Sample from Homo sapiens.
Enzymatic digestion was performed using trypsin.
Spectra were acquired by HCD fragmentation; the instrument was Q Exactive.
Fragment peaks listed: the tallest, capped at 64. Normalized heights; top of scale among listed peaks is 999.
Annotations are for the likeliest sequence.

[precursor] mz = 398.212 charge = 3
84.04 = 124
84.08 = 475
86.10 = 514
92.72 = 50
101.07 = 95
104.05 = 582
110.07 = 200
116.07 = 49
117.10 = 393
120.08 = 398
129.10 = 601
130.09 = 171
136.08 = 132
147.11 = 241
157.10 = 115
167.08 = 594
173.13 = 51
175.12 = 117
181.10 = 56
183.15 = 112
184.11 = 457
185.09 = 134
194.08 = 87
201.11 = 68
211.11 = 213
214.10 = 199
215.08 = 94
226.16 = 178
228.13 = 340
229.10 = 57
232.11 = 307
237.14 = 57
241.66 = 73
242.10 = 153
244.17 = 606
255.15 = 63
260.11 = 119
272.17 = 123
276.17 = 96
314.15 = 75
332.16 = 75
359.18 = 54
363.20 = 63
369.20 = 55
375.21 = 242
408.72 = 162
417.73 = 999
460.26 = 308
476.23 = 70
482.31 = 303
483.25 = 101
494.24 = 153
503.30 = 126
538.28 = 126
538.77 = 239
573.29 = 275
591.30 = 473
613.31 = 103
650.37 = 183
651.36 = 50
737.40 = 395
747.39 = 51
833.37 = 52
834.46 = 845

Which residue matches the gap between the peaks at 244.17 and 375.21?
A gap of 131.04 fits methionine (M), residue mass 131.04.

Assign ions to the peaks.
84.04 -> imm Q-NH3, 84.08 -> imm K-NH3, 101.07 -> imm Q, 104.05 -> imm M, 120.08 -> imm F, 129.10 -> y1-H2O, 130.09 -> y1-NH3, 147.11 -> y1, 157.10 -> internal-PS-CO, 167.08 -> internal-PS-H2O, 185.09 -> internal-PS, 201.11 -> internal-MP-CO, 211.11 -> b2-NH3, 226.16 -> y2-H2O, 228.13 -> b2, 229.10 -> internal-MP, 232.11 -> internal-QM-CO, 244.17 -> y2, 260.11 -> internal-QM, 276.17 -> internal-FK, 314.15 -> internal-PSF-H2O, 332.16 -> internal-PSF, 363.20 -> internal-SFK, 369.20 -> y6++, 375.21 -> y3, 408.72 -> y7-H2O++, 417.73 -> y7++, 460.26 -> internal-PSFK, 483.25 -> y8++, 494.24 -> internal-SFKM, 503.30 -> y4, 538.28 -> y9-H2O++, 538.77 -> y9-NH3++, 591.30 -> internal-PSFKM, 650.37 -> y5, 737.40 -> y6, 834.46 -> y7

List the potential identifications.
* VQMPSFKMPK, probability 0.99

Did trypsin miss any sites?
n = 1; after K7.

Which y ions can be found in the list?
y1, y2, y3, y4, y5, y6, y7 and y8.

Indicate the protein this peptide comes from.
Protein AHNAK2 (AHNAK2, Q8IVF2), residues 1579 to 1588.